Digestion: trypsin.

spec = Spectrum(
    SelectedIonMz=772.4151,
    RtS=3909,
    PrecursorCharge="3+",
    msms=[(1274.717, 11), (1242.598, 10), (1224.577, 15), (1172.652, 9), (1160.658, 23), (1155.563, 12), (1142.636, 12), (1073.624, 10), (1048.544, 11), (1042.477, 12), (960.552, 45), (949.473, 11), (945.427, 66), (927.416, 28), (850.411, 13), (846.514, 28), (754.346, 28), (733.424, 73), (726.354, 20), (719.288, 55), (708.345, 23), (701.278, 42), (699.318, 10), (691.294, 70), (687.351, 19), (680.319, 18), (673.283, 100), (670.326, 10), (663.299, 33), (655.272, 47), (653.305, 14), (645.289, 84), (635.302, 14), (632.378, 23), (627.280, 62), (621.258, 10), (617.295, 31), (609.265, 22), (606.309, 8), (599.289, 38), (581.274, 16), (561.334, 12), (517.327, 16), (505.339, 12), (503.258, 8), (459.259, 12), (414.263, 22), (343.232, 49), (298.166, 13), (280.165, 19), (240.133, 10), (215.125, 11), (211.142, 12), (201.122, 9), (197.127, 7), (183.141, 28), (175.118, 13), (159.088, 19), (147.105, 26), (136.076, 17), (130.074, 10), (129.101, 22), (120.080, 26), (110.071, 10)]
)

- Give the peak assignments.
  y(3) +PVK at 343.232, y(5) +FA at 561.334, y(6) +A at 632.378, y(7) +T at 733.424, y(8) +I at 846.514, y(9) +N at 960.552, y(10) +L at 1073.624, y(11) +S at 1160.658, b(8) at 945.427, b(9) +P at 1042.477, b(10) +L at 1155.563, b(11) +S at 1242.598, y(1)-H2O at 129.101, y(11)-H2O at 1142.636, b(8)-H2O at 927.416, b(11)-H2O at 1224.577, b(13)-H2O(2+) at 726.354, Imm-F at 120.080

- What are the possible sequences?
  1. WDDKEVTAPLSLNITAFAPVK (99%)

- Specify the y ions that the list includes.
  y3, y5, y6, y7, y8, y9, y10 and y11.